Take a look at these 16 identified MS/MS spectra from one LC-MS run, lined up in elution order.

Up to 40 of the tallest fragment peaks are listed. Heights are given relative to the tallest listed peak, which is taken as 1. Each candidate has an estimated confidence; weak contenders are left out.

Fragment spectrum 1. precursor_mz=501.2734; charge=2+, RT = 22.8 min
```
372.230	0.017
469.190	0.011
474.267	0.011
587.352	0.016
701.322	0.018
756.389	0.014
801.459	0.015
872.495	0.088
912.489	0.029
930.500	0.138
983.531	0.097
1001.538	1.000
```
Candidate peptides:
1. EERIVERA (90%)
Explained intensity: 81%
Measured neutral mass: 1000.532 Da
Order not fixed by the main ion series: V5-E6
Assigned peaks: 1001.538: p; 872.495: y7; 912.489: b7; 372.230: y6++; 587.352: y5; 756.389: b6; 474.267: y4

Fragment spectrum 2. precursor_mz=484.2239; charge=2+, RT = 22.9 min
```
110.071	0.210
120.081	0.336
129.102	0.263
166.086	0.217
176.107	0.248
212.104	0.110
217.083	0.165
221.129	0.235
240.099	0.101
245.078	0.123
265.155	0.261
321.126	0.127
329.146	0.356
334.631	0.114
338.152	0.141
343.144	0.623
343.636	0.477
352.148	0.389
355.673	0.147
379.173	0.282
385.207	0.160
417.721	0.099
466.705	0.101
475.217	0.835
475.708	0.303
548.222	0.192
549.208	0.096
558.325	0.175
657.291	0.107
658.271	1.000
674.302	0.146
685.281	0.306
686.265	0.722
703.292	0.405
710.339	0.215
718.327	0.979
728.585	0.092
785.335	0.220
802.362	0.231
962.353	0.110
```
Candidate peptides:
1. QEHNGHVF (90%)
Explained intensity: 55%
Protein match: Unconventional myosin-IXb (MYO9B, Q13459)
Position in protein: 1628-1635
Protein's organism: Homo sapiens
Measured neutral mass: 966.433 Da
Order not fixed by the main ion series: Q1-E2, H3-H6
Assigned peaks: 475.217: p-H2O++; 686.265: b6-NH3; 343.144: b6-H2O++; 343.636: b6-NH3++; 703.292: b6; 352.148: b6++; 120.081: F immonium; 685.281: b6-H2O; 475.708: p-NH3++; 265.155: y2; 802.362: b7; 785.335: b7-NH3; 166.086: y1; 710.339: y6; 110.071: H immonium; 548.222: b5-H2O; 355.673: y6++; 240.099: b2-H2O; 549.208: b5-NH3

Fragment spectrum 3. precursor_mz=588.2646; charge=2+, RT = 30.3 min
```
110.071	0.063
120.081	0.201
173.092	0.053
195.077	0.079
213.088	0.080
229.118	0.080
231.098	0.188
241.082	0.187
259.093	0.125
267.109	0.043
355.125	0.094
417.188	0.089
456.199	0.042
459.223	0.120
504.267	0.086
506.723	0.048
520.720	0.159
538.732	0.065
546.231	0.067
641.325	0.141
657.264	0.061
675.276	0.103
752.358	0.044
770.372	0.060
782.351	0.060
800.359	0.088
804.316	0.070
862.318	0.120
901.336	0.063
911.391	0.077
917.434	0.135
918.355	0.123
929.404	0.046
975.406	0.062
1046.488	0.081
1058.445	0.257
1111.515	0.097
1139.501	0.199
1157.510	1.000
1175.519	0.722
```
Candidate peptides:
1. EEFEHKEEV (99%)
Explained intensity: 55%
Protein match: Guanine nucleotide-binding protein-like 3-like protein (GNL3L, Q9NVN8)
Position in protein: 97-105
Protein's organism: Homo sapiens
Measured neutral mass: 1174.515 Da
Order not fixed by the main ion series: none
Assigned peaks: 1175.519: p; 1058.445: b8; 120.081: F immonium; 231.098: a2; 241.082: b2-H2O; 520.720: b8-H2O++; 641.325: y5; 917.434: y7; 259.093: b2; 459.223: y7++; 800.359: b6; 504.267: y4; 1046.488: y8; 229.118: y2-H2O; 911.391: b7-H2O; 110.071: H immonium; 770.372: y6; 782.351: b6-H2O; 929.404: b7; 752.358: y6-H2O; 267.109: internal-EH; 456.199: b7-H2O++
Probable co-eluting peptide: EENEEEHNF [z=2] - 417.188: y3; 546.231: y4; 675.276: y5; 804.316: y6; 918.355: y7

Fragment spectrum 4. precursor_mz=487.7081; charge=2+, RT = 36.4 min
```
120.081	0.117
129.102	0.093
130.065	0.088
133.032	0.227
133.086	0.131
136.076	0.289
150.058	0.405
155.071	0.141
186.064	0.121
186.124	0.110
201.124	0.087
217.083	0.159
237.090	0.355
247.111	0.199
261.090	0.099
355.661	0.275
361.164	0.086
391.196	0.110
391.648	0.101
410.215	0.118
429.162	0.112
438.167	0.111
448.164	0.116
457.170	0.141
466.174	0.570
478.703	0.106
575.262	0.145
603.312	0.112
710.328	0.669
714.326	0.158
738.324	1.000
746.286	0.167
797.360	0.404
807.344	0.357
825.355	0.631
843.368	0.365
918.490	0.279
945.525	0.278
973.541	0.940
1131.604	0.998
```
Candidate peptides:
1. MERTGYSM (99%)
Explained intensity: 45%
Protein match: RNA-binding protein 47 (RBM47, A0AV96)
Position in protein: 39-46
Protein's organism: Homo sapiens
Measured neutral mass: 973.402 Da
Order not fixed by the main ion series: R3-G5
Assigned peaks: 738.324: b6; 710.328: a6; 825.355: b7; 150.058: y1; 797.360: a7; 843.368: y7; 807.344: b7-H2O; 237.090: y2; 136.076: Y immonium; 714.326: y6; 575.262: b5; 478.703: p-H2O++; 261.090: b2

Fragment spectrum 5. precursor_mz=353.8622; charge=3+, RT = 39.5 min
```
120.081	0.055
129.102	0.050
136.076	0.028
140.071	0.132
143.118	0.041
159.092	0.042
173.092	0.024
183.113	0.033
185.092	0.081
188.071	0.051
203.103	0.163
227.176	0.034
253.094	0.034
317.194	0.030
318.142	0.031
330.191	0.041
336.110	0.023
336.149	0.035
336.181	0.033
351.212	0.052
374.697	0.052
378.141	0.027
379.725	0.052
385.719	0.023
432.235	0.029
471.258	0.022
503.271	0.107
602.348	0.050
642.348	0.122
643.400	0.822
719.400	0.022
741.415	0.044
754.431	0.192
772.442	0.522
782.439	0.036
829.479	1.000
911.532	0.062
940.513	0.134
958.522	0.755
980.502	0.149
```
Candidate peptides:
1. TEAVRAARW (99%)
Explained intensity: 48%
Protein match: WD repeat-containing protein 25 (WDR25, Q64LD2)
Position in protein: 292-300
Protein's organism: Homo sapiens
Measured neutral mass: 1058.565 Da
Order not fixed by the main ion series: A7-W9
Assigned peaks: 829.479: y7; 958.522: y8; 203.103: a2; 940.513: y8-H2O; 642.348: y5-NH3; 503.271: y4; 379.725: y6++; 741.415: y6-NH3; 159.092: W immonium; 330.191: y5++; 432.235: y3

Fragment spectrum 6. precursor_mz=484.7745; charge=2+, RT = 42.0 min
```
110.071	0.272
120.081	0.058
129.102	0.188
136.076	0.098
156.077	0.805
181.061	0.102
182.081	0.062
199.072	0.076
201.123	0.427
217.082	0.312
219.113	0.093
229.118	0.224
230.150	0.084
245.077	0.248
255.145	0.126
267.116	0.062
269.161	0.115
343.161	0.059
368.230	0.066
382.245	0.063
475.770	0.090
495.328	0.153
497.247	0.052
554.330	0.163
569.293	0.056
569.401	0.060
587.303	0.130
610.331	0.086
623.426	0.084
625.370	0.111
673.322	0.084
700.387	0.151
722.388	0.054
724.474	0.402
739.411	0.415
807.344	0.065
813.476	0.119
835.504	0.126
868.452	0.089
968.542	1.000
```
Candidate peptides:
1. DETKIILH (99%)
Explained intensity: 60%
Protein match: Synaptobrevin homolog YKT6 (YKT6, O15498)
Position in protein: 147-154
Protein's organism: Homo sapiens
Measured neutral mass: 967.534 Da
Order not fixed by the main ion series: D1-E2
Assigned peaks: 968.542: p; 156.077: y1; 724.474: y6; 217.082: a2; 110.071: H immonium; 245.077: b2; 495.328: y4; 700.387: b6; 587.303: b5; 835.504: y7-H2O; 813.476: b7; 269.161: y2; 475.770: p-H2O++; 623.426: y5; 230.150: internal-TK; 382.245: y3; 569.293: b5-H2O
Probable co-eluting peptide: VENASVLVH [z=2] - 229.118: b2; 255.145: y2; 343.161: b3; 368.230: y3; 554.330: y5; 625.370: y6; 739.411: y7; 868.452: y8

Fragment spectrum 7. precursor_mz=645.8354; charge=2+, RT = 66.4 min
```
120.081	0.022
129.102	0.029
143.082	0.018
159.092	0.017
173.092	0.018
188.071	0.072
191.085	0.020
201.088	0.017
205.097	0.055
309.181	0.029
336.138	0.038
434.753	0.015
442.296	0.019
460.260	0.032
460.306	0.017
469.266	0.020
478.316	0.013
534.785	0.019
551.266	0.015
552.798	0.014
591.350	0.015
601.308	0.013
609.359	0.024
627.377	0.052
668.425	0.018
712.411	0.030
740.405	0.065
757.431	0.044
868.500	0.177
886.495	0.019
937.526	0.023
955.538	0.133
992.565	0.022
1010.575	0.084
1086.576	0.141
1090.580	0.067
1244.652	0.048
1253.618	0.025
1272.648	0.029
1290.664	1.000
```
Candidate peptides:
1. AEGVRNIKSMW (99%)
Explained intensity: 75%
Protein match: Caldesmon (CALD1, Q05682)
Position in protein: 706-716
Protein's organism: Homo sapiens
Measured neutral mass: 1289.656 Da
Order not fixed by the main ion series: A1-E2, G3-I7
Assigned peaks: 1290.664: p; 868.500: b8; 1086.576: b10; 955.538: b9; 1090.580: y9; 740.405: b7; 205.097: y1; 336.138: y2; 460.260: internal-IKSM; 712.411: a7; 937.526: b9-H2O; 469.266: b9-H2O++; 534.785: b10-H2O++; 173.092: a2; 159.092: W immonium; 201.088: b2; 434.753: b8++; 551.266: y4; 601.308: y10-H2O++

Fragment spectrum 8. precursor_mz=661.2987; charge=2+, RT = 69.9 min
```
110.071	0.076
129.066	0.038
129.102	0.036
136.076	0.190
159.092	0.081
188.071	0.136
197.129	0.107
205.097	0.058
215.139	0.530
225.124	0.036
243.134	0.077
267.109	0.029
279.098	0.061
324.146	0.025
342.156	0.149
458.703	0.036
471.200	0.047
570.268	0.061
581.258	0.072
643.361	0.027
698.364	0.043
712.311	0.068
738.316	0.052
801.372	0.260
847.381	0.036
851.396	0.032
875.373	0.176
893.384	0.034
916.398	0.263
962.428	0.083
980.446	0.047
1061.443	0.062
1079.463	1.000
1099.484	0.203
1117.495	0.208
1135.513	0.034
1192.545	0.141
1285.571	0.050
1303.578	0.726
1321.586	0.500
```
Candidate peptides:
1. EIYDCKVEHW (99%)
Explained intensity: 73%
Protein match: HLA class II histocompatibility antigen, DQ alpha 2 chain (HLA-DQA2, P01906)
Position in protein: 185-194
Protein's organism: Homo sapiens
Measured neutral mass: 1320.583 Da
Order not fixed by the main ion series: none
Assigned peaks: 1079.463: y8; 215.139: a2; 1321.586: p; 916.398: y7; 801.372: y6; 1117.495: b9; 1099.484: b9-H2O; 136.076: Y immonium; 342.156: y2; 1192.545: y9; 962.428: b8-H2O; 159.092: W immonium; 243.134: b2; 110.071: H immonium; 1061.443: y8-H2O; 279.098: internal-YD; 570.268: y4; 205.097: y1; 471.200: y3; 980.446: b8; 698.364: y5; 458.703: y7++; 225.124: b2-H2O; 851.396: b7; 267.109: internal-EH; 324.146: y2-H2O

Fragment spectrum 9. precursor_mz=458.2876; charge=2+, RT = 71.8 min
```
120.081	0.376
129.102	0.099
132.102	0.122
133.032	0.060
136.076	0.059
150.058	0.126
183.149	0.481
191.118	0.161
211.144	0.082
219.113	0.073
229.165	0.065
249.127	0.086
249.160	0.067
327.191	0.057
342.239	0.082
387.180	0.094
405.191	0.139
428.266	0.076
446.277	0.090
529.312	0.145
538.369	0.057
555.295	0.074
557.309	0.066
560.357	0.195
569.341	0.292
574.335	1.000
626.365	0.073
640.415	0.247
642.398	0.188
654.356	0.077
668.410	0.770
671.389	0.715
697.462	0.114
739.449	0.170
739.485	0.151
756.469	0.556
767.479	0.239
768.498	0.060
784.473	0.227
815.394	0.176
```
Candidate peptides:
1. FAKVQPIL (99%)
Explained intensity: 48%
Protein match: Ankyrin repeat domain-containing protein 50 (ANKRD50, Q9ULJ7)
Position in protein: 347-354
Protein's organism: Homo sapiens
Measured neutral mass: 914.561 Da
Order not fixed by the main ion series: K3-V4
Assigned peaks: 574.335: b5; 671.389: b6; 183.149: internal-PI-CO; 120.081: F immonium; 784.473: b7; 191.118: a2; 132.102: y1; 697.462: y6; 446.277: b4; 211.144: internal-PI; 342.239: y3; 654.356: b6-NH3; 428.266: b4-H2O; 219.113: b2; 557.309: b5-NH3; 768.498: y7; 327.191: b6-H2O++

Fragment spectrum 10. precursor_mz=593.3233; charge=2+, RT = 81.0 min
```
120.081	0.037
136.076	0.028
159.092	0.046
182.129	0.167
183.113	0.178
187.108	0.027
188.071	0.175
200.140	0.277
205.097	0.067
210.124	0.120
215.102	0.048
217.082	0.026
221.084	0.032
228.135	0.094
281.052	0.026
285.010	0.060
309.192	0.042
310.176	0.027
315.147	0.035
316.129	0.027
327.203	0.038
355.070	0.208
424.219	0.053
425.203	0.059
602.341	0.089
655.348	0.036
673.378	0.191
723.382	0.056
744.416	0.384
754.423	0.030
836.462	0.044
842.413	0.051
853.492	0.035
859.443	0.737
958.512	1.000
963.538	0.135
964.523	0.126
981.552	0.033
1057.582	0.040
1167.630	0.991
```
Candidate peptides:
1. QVVDAARLQW (99%)
Explained intensity: 66%
Protein match: Unconventional myosin-VIIb (MYO7B, Q6PIF6)
Position in protein: 1395-1404
Protein's organism: Homo sapiens
Measured neutral mass: 1184.632 Da
Order not fixed by the main ion series: R7-L8
Assigned peaks: 958.512: y8; 859.443: y7; 744.416: y6; 200.140: a2; 673.378: y5; 963.538: b9-H2O; 964.523: b9-NH3; 210.124: b2-H2O; 228.135: b2; 602.341: y4; 205.097: y1; 425.203: b4-NH3; 723.382: b7-NH3; 424.219: b4-H2O; 842.413: y7-NH3; 215.102: internal-VD; 159.092: W immonium; 836.462: b8-NH3; 309.192: b3-H2O; 1057.582: y9; 327.203: b3; 315.147: y2-H2O; 853.492: b8; 981.552: b9; 187.108: internal-VD-CO; 316.129: y2-NH3; 310.176: b3-NH3

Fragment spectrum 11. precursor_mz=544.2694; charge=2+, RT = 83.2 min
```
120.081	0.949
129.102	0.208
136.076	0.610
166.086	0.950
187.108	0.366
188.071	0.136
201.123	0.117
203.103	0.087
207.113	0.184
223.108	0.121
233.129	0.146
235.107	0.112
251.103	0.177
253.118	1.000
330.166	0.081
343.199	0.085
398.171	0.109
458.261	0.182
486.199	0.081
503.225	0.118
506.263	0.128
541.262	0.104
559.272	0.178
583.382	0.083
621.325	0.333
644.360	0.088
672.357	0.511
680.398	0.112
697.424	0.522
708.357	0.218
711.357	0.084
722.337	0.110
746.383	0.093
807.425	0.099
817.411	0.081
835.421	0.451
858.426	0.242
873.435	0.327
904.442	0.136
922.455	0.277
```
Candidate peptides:
1. DVKSEIYSF (99%)
Explained intensity: 70%
Protein match: Mixed lineage kinase domain-like protein (MLKL, Q8NB16)
Position in protein: 390-398
Protein's organism: Homo sapiens
Measured neutral mass: 1086.524 Da
Order not fixed by the main ion series: D1-V2, S4-E5
Assigned peaks: 253.118: y2; 166.086: y1; 120.081: F immonium; 136.076: Y immonium; 672.357: b6; 835.421: b7; 187.108: a2; 873.435: y7; 922.455: b8; 458.261: internal-KSEI; 559.272: b5; 251.103: internal-YS; 904.442: b8-H2O; 223.108: internal-YS-CO; 235.107: y2-H2O; 398.171: y3-H2O; 541.262: b5-H2O; 807.425: a7; 644.360: a6; 343.199: b3; 330.166: internal-SEI; 817.411: b7-H2O

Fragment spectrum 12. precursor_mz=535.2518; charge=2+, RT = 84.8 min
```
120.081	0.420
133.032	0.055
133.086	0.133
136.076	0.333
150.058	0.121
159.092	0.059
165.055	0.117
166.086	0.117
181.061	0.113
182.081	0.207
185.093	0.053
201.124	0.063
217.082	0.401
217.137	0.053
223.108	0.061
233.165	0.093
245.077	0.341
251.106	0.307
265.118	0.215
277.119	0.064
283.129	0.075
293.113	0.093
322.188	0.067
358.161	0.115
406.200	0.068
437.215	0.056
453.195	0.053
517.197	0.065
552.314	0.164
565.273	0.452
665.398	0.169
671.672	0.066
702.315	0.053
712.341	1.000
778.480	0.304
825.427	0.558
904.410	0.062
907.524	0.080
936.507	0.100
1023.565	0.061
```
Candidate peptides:
1. DELFQDRF (99%)
Explained intensity: 51%
Protein match: Clusterin (CLU, P10909)
Position in protein: 188-195
Protein's organism: Homo sapiens
Measured neutral mass: 1068.489 Da
Order not fixed by the main ion series: D1-E2
Assigned peaks: 712.341: y5; 825.427: y6; 565.273: y4; 120.081: F immonium; 217.082: a2; 245.077: b2; 166.086: y1; 358.161: b3; 322.188: y2; 904.410: b7; 437.215: y3
Probable co-eluting peptide: YELIITRY [z=2] - 182.081: y1; 293.113: b2; 406.200: b3; 552.314: y4; 665.398: y5; 778.480: y6; 907.524: y7

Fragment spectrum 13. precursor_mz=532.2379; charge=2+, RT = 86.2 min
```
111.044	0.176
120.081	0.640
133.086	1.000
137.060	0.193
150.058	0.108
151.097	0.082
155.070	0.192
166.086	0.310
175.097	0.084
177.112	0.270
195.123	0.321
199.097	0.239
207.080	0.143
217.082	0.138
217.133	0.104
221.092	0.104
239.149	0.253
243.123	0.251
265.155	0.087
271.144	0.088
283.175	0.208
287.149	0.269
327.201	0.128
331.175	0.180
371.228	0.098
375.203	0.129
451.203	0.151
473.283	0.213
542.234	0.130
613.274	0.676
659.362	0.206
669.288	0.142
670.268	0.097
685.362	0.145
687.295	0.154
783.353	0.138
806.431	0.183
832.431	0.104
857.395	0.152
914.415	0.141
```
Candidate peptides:
1. HEFQAPFGM (99%)
Explained intensity: 25%
Protein match: Methylsterol monooxygenase 1 (MSMO1, Q15800)
Position in protein: 174-182
Protein's organism: Homo sapiens
Measured neutral mass: 1062.461 Da
Order not fixed by the main ion series: H1-Q4, P6-F7
Assigned peaks: 613.274: b5; 120.081: F immonium; 857.395: b7; 451.203: y4; 207.080: y2; 914.415: b8; 542.234: b4; 150.058: y1

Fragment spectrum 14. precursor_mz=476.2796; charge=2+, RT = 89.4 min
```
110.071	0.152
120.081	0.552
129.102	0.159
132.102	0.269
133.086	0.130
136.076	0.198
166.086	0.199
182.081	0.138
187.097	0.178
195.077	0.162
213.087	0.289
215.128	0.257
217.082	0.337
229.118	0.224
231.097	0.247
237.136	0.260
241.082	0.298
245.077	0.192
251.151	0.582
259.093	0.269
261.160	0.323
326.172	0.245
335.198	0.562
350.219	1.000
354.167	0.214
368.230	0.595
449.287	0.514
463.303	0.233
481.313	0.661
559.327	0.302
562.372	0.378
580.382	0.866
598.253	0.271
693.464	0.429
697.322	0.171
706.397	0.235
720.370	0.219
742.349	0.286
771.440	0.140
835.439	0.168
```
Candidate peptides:
1. EEIVLHVL (99%)
Explained intensity: 45%
Protein match: Leucine-rich repeat serine/threonine-protein kinase 2 (LRRK2, Q5S007)
Position in protein: 219-226
Protein's organism: Homo sapiens
Measured neutral mass: 950.545 Da
Order not fixed by the main ion series: H6-V7
Assigned peaks: 350.219: y3-H2O; 580.382: y5; 481.313: y4; 368.230: y3; 449.287: internal-VLHV; 693.464: y6; 241.082: b2-H2O; 132.102: y1; 259.093: b2; 231.097: a2; 463.303: y4-H2O; 354.167: b3-H2O; 110.071: H immonium

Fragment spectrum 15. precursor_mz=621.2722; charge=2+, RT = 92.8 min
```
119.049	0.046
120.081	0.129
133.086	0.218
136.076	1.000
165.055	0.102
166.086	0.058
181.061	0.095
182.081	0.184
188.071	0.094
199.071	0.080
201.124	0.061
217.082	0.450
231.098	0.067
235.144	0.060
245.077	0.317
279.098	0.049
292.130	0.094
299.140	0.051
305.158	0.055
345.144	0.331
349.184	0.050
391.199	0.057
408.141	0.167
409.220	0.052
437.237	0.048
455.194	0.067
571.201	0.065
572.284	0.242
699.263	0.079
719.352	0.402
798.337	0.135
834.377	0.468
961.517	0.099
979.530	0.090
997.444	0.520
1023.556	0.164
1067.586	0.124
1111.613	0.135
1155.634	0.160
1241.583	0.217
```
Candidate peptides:
1. DEYYQVVYY (99%)
Explained intensity: 41%
Protein match: Uncharacterized protein C1orf54 (C1orf54, Q8WWF1)
Position in protein: 28-36
Protein's organism: Homo sapiens
Measured neutral mass: 1240.530 Da
Order not fixed by the main ion series: D1-E2
Assigned peaks: 136.076: Y immonium; 217.082: a2; 345.144: y2; 245.077: b2; 182.081: y1; 408.141: b3; 798.337: b6; 699.263: b5; 455.194: internal-YYQ; 571.201: b4; 391.199: internal-YQV

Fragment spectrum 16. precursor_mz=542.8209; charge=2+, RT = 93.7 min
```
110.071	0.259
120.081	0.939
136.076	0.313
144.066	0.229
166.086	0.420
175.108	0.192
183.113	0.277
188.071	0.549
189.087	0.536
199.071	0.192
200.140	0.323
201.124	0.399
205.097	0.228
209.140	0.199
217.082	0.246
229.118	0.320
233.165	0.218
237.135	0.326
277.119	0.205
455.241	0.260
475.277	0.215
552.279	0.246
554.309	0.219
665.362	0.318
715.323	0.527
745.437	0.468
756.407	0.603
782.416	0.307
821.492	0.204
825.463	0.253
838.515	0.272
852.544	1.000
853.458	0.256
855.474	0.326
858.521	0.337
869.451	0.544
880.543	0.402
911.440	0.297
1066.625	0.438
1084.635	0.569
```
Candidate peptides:
1. HVVKGLFVW (85%)
Explained intensity: 27%
Protein match: GATOR2 complex protein WDR24 (WDR24, Q96S15)
Position in protein: 748-756
Protein's organism: Homo sapiens
Measured neutral mass: 1083.627 Da
Order not fixed by the main ion series: H1-V2, V3-V8
Assigned peaks: 852.544: a8; 120.081: F immonium; 1084.635: p; 880.543: b8; 237.135: b2; 110.071: H immonium; 205.097: y1; 209.140: a2
Probable co-eluting peptide: DTSDIVHIW [z=2] - 217.082: b2; 455.241: y3; 554.309: y4; 782.416: y6; 869.451: y7

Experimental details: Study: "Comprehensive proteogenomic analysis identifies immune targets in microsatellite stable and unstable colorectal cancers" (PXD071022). The sample was obtained from Homo sapiens. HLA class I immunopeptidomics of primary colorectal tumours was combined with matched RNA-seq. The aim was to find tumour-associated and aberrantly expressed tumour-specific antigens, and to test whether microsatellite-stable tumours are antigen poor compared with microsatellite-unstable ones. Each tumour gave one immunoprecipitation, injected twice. Sample details: material: primary tumor tissue (large intestine); clinical group: colorectal adenocarcinoma; extract: HLA class I peptides (W6/32 immunoprecipitation). Undigested sample; no protease applied. The data come from Orbitrap Ascend.